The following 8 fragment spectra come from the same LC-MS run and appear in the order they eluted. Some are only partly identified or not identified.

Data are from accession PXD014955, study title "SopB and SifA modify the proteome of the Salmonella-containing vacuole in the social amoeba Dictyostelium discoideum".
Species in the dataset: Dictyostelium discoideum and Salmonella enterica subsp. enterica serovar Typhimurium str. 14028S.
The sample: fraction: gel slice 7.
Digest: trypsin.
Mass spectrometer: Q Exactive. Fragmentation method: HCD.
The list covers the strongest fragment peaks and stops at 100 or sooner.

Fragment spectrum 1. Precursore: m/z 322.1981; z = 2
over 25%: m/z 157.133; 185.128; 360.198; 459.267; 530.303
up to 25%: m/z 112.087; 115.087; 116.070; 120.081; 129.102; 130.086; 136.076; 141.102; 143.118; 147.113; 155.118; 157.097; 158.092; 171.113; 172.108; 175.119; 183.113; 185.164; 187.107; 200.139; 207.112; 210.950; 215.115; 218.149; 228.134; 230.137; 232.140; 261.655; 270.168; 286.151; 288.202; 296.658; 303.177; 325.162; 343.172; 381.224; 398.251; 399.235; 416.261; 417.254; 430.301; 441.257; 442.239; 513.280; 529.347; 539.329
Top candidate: LAVGAGR
Est. probability: 98%
Modifications: none | Calculated monoisotopic mass: 642.3813 Da
Labelled peaks: 112.087 -> imm(R-NH3); 129.102 -> internal VG-CO; 143.118 -> internal AV-CO; 157.097 -> internal VG; 157.133 -> a2; 158.092 -> y1-NH3; 171.113 -> internal AV; 175.119 -> y1; 185.128 -> b2; 215.115 -> y2-NH3; 228.134 -> internal AVG; 230.137 -> y5^2; 232.140 -> y2; 286.151 -> y3-NH3; 303.177 -> y3; 343.172 -> y4-NH3; 360.198 -> y4; 442.239 -> y5-NH3; 459.267 -> y5; 513.280 -> y6-NH3; 530.303 -> y6

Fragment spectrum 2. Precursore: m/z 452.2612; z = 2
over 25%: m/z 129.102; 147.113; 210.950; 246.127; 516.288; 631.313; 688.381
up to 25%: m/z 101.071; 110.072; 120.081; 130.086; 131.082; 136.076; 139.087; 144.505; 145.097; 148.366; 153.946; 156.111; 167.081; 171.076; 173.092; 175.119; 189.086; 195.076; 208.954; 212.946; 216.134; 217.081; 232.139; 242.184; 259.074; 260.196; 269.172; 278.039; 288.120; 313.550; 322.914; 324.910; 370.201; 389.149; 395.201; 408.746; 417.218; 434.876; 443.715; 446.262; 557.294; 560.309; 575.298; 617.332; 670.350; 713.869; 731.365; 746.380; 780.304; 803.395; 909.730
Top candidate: none found

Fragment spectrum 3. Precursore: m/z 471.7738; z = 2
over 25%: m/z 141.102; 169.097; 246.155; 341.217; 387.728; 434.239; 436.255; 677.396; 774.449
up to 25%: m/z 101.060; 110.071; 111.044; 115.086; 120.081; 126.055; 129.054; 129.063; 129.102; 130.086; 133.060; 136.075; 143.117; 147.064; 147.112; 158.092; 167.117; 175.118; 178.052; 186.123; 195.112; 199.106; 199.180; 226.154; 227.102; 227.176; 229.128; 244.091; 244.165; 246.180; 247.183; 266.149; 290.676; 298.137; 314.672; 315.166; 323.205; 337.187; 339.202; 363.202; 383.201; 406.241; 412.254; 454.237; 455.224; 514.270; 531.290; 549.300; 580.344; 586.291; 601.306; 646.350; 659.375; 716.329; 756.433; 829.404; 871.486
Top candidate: APPPPAAPPK
Est. probability: 98%
Modifications: none | Calculated monoisotopic mass: 941.5335 Da
Labelled peaks: 129.102 -> y1-H2O; 130.086 -> y1-NH3; 141.102 -> a2; 147.112 -> y1; 167.117 -> internal PP-CO; 169.097 -> b2; 195.112 -> internal PP; 226.154 -> y2-H2O; 244.165 -> y2; 266.149 -> b3; 290.676 -> y6^2; 323.205 -> y3-H2O; 337.187 -> internal PPAA; 339.202 -> y7^2; 341.217 -> y3; 363.202 -> b4; 387.728 -> y8^2; 412.254 -> y4; 434.239 -> internal PPPAA; 436.255 -> y9^2; 531.290 -> b6; 580.344 -> y6; 677.396 -> y7; 774.449 -> y8

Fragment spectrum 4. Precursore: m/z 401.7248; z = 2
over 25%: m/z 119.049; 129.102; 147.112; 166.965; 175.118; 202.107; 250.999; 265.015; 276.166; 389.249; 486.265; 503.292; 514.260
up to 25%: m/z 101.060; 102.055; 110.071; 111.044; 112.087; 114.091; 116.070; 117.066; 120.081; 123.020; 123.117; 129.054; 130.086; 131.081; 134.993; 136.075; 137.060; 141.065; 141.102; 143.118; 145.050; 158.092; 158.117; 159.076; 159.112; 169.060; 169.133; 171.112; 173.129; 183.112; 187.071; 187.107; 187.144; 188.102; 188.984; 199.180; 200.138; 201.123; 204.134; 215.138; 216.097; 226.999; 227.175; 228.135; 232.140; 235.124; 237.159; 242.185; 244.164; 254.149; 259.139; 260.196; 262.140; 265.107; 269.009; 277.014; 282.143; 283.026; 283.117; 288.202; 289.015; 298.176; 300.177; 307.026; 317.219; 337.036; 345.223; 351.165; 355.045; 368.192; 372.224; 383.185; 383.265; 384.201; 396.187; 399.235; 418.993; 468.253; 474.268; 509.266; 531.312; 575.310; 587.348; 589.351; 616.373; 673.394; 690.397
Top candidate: EGLNLTR
Est. probability: 95%
Modifications: none | Calculated monoisotopic mass: 801.4345 Da
Labelled peaks: 102.055 -> a1; 112.087 -> imm(R-NH3); 158.092 -> y1-NH3; 159.076 -> a2; 169.060 -> b2-H2O; 175.118 -> y1; 187.071 -> b2; 259.139 -> y2-NH3; 276.166 -> y2; 282.143 -> b3-H2O; 300.177 -> y5-NH3^2; 372.224 -> y3-NH3; 389.249 -> y3; 396.187 -> b4-H2O; 486.265 -> y4-NH3; 503.292 -> y4; 509.266 -> b5-H2O; 616.373 -> y5; 673.394 -> y6

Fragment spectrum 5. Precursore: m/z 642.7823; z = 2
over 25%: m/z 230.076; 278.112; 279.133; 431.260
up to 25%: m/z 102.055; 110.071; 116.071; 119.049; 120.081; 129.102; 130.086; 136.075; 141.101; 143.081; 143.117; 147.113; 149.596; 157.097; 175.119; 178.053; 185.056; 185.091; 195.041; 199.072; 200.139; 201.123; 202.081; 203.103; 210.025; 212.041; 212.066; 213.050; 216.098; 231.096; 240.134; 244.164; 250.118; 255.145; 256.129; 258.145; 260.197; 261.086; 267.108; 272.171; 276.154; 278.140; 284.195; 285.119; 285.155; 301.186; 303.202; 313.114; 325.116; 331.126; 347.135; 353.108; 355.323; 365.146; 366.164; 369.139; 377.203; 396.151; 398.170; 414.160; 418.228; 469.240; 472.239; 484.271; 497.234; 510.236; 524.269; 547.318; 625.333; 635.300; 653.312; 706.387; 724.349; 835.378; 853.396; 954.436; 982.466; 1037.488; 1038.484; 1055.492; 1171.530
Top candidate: DNTTEAEFTEK
Est. probability: 99%
Modifications: none | Calculated monoisotopic mass: 1283.5517 Da
Labelled peaks: 102.055 -> imm(E); 120.081 -> imm(F); 129.102 -> y1-H2O; 130.086 -> y1-NH3; 147.113 -> y1; 202.081 -> a2; 212.066 -> b2-H2O; 213.050 -> b2-NH3; 230.076 -> b2; 258.145 -> y2-H2O; 276.154 -> y2; 313.114 -> b3-H2O; 331.126 -> b3; 377.203 -> y3; 414.160 -> b4-H2O; 524.269 -> y4; 635.300 -> y5-H2O; 653.312 -> y5; 724.349 -> y6; 835.378 -> y7-H2O; 853.396 -> y7; 954.436 -> y8; 1037.488 -> y9-H2O; 1038.484 -> y9-H2O iso1; 1055.492 -> y9

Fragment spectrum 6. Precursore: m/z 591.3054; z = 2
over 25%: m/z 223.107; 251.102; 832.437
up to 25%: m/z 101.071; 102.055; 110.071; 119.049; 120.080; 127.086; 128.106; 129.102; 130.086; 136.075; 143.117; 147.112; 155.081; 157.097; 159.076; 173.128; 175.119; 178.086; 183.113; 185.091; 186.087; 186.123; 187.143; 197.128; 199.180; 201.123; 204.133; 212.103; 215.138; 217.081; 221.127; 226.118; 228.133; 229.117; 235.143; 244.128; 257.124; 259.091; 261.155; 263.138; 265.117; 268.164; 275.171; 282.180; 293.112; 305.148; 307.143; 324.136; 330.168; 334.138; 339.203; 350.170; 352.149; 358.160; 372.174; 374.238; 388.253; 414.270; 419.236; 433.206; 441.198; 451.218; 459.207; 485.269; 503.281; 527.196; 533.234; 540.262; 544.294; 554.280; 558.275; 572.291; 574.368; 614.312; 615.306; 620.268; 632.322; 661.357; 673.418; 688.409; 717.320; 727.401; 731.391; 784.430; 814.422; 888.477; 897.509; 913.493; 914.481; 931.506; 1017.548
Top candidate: SYVTVEEINK
Est. probability: 99%
Modifications: none | Calculated monoisotopic mass: 1180.5976 Da
Labelled peaks: 102.055 -> imm(E); 129.102 -> y1-H2O; 130.086 -> y1-NH3; 136.075 -> imm(Y); 147.112 -> y1; 173.128 -> internal VT-CO; 183.113 -> internal VT-H2O; 201.123 -> internal VT; 223.107 -> a2; 228.133 -> internal IN; 229.117 -> internal VE; 235.143 -> internal YV-CO; 244.128 -> y2-NH3; 251.102 -> b2; 259.091 -> internal EE; 261.155 -> y2; 263.138 -> internal YV; 350.170 -> b3; 358.160 -> internal VEE; 372.174 -> internal EEI; 374.238 -> y3; 433.206 -> b4-H2O; 451.218 -> b4; 459.207 -> internal TVEE; 485.269 -> y4-H2O; 503.281 -> y4; 614.312 -> y5-H2O; 632.322 -> y5; 731.391 -> y6; 814.422 -> y7-H2O; 832.437 -> y7; 913.493 -> y8-H2O; 914.481 -> y8-NH3; 931.506 -> y8

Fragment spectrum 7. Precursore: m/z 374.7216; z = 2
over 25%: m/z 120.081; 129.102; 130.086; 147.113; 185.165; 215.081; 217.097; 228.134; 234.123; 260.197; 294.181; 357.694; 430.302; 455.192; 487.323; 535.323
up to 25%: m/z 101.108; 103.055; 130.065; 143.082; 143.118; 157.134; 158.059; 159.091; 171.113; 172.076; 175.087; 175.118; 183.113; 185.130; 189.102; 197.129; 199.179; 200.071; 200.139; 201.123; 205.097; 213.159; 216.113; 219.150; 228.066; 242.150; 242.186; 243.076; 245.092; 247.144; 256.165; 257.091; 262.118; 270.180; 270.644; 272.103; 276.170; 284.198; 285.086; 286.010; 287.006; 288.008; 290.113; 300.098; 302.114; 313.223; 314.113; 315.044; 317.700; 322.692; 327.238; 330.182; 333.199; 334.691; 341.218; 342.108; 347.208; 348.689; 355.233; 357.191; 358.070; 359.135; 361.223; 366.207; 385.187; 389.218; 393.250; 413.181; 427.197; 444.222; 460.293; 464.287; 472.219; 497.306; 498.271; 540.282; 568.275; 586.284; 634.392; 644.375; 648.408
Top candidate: NFGGLIK
Est. probability: 85%
Could also be: another sequence or form (15%)
Modifications: none | Calculated monoisotopic mass: 747.4279 Da
Labelled peaks: 101.108 -> imm(K); 120.081 -> imm(F); 129.102 -> y1-H2O; 130.086 -> y1-NH3; 147.113 -> y1; 228.134 -> internal GGL; 234.123 -> a2; 242.186 -> y2-H2O; 245.092 -> b2-NH3; 260.197 -> y2; 262.118 -> b2; 284.198 -> internal GLI; 302.114 -> b3-NH3; 317.700 -> y6^2; 341.218 -> internal GGLI; 359.135 -> b4-NH3; 366.207 -> p-NH3^2; 430.302 -> y4; 472.219 -> b5-NH3; 487.323 -> y5; 634.392 -> y6

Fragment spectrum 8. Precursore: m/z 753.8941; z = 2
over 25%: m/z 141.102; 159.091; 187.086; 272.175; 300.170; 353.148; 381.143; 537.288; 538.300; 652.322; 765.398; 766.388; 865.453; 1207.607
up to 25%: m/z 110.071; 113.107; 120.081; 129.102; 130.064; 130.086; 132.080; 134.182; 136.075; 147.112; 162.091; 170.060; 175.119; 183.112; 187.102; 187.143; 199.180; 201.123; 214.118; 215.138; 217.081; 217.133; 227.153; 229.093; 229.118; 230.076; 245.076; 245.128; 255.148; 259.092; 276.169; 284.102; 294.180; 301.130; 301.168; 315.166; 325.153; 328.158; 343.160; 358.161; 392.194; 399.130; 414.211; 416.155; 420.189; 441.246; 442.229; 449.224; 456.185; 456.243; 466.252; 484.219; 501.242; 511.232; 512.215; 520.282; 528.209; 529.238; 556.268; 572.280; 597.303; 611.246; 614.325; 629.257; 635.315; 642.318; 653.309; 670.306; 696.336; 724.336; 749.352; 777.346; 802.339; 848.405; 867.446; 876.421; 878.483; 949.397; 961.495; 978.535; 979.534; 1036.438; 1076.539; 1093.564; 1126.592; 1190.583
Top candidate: LWNDIVNNPFFK
Est. probability: 99%
Modifications: none | Calculated monoisotopic mass: 1505.7667 Da
Labelled peaks: 120.081 -> imm(F); 129.102 -> y1-H2O; 130.086 -> y1-NH3; 147.112 -> y1; 159.091 -> imm(W); 201.123 -> internal DI-CO; 214.118 -> internal VN; 217.133 -> internal PF-CO; 229.093 -> internal NN; 229.118 -> internal DI; 230.076 -> internal ND; 245.128 -> internal PF; 272.175 -> a2; 276.169 -> y2-H2O; 294.180 -> y2; 300.170 -> b2; 301.130 -> internal WN; 328.158 -> internal VNN; 343.160 -> internal NDI; 392.194 -> internal PFF; 414.211 -> b3; 416.155 -> internal WND; 441.246 -> y3; 442.229 -> internal NDIV; 501.242 -> a4; 511.232 -> b4-H2O; 512.215 -> b4-NH3; 529.238 -> b4; 538.300 -> y4; 614.325 -> a5; 635.315 -> y5-NH3; 642.318 -> b5; 749.352 -> y6-NH3; 766.388 -> y6; 865.453 -> y7; 978.535 -> y8; 979.534 -> y8 iso1; 1076.539 -> y9-NH3; 1093.564 -> y9; 1190.583 -> y10-NH3; 1207.607 -> y10